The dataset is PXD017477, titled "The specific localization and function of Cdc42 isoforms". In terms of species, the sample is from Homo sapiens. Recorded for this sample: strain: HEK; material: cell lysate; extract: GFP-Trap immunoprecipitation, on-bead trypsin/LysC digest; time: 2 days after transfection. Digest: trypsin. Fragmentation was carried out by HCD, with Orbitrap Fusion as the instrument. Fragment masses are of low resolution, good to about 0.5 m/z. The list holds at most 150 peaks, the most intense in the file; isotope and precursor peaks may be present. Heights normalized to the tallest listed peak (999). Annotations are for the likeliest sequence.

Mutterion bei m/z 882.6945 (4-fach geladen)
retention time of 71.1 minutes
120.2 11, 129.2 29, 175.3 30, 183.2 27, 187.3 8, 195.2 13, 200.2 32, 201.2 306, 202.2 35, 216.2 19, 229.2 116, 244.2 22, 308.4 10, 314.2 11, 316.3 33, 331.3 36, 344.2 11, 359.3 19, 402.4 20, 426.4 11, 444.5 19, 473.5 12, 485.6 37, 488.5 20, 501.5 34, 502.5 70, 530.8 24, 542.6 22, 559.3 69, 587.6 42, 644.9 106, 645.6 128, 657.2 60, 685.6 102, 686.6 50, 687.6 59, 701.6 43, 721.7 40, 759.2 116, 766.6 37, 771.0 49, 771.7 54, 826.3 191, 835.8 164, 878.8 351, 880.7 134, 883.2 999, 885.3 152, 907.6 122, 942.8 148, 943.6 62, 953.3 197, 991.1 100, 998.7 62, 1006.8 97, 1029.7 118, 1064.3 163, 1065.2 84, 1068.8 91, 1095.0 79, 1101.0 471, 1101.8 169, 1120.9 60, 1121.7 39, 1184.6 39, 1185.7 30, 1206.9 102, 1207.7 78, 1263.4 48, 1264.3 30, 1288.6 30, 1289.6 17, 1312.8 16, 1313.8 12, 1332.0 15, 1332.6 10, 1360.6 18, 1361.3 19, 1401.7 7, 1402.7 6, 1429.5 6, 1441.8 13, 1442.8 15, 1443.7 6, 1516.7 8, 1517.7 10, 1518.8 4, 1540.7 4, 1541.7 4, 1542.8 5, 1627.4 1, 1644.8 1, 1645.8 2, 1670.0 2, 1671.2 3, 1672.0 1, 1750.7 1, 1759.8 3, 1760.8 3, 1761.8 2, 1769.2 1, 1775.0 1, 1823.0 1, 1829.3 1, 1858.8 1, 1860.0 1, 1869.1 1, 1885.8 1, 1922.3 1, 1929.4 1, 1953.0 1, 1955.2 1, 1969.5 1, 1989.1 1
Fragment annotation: 175.3 = y(1), 402.4 = y(3), 501.5 = y(4), 685.6 = y(6), 1184.6 = y(10), 1312.8 = y(11), 657.2 = y(11)^2, 1441.8 = y(12), 721.7 = y(12)^2, 771.0 = y(13)^2, 835.8 = y(14)^2, 885.3 = y(15)^2, 942.8 = y(16)^2, 1006.8 = y(17)^2, 1064.3 = y(18)^2, 1120.9 = y(19)^2, 1206.9 = y(21)^2, 1263.4 = y(22)^2, 1332.0 = y(23)^2, 953.3 = y(25)^3, 1101.0 = y(29)^3, 229.2 = b(2), 316.3 = b(3), 559.3 = b(5), 502.5 = b(9)^2, 1288.6 = b(12), 644.9 = b(12)^2, 701.6 = b(13)^2, 759.2 = b(14)^2, 1644.8 = b(15), 1759.8 = b(16), 1858.8 = b(17), 201.2 = a(2), 120.2 = immonium F, 686.6 = y(6) 13C, 1185.7 = y(10) 13C, 1289.6 = b(12) 13C, 1313.8 = y(11) 13C, 1760.8 = b(16) 13C, 1860.0 = b(17) 13C
Peptide: DLSQDIHGHLGDIDQDVEVEKTNHFAIVNLR
Confidence: 0.99
Alternatives: none
PTMs: none; Monoisotopic mass: 3526.7441 Da; Bond coverage: 21 of 30; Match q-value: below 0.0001; From protein: Fanconi anemia group I protein (FANCI, Q9NVI1); Position in protein: 1048-1078; Organism: Homo sapiens; Residues whose order the peaks leave open: D1-L2, Q4-D5, H7-G8, G11-D12, T22-F25, A26-I27, N29-L30